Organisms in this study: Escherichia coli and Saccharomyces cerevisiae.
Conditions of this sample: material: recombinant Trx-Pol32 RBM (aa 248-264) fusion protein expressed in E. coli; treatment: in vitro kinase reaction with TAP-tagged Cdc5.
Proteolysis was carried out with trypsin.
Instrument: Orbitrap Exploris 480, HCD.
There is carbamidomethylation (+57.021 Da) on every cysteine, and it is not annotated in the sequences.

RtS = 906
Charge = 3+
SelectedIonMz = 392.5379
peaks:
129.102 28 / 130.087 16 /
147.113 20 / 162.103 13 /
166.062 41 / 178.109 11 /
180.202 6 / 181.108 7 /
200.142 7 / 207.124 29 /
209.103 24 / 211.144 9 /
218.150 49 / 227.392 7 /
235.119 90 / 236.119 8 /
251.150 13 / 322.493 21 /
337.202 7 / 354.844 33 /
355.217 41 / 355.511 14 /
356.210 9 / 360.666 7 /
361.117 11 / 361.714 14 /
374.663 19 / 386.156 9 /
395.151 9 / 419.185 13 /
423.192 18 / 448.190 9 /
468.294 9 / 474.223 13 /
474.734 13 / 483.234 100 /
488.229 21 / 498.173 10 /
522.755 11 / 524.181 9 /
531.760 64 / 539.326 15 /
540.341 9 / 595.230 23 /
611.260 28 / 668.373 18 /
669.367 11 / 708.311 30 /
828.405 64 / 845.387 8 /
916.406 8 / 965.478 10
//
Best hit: IPHCEAIHAK, 99%
Modifications: only the fixed ones; Monoisotopic mass: 1174.5917 Da; Explained intensity: 67%; Cleavages seen: 9 of 9; Protein match: PTS system galactitol-specific EIIA component (gatA, P69814); Organism: Escherichia coli; Stretches of unproven order: none
Assigned peaks: [(147.113, "y1"), (218.150, "y2"), (178.109, "y3²⁺"), (468.294, "y4"), (539.326, "y5"), (668.373, "y6"), (828.405, "y7"), (483.234, "y8²⁺"), (322.493, "y8³⁺"), (531.760, "y9²⁺"), (354.844, "y9³⁺"), (211.144, "b2"), (708.311, "b6"), (129.102, "y1-H2O"), (130.087, "y1-NH3"), (474.223, "y8-H2O²⁺"), (522.755, "y9-H2O²⁺"), (181.108, "int(HA-CO)"), (207.124, "int(PH-CO)"), (209.103, "int(HA)"), (235.119, "int(PH)"), (251.150, "int(IH)"), (361.117, "int(CEA)"), (395.151, "int(PHC)"), (498.173, "int(HCEA)"), (595.230, "int(PHCEA)")]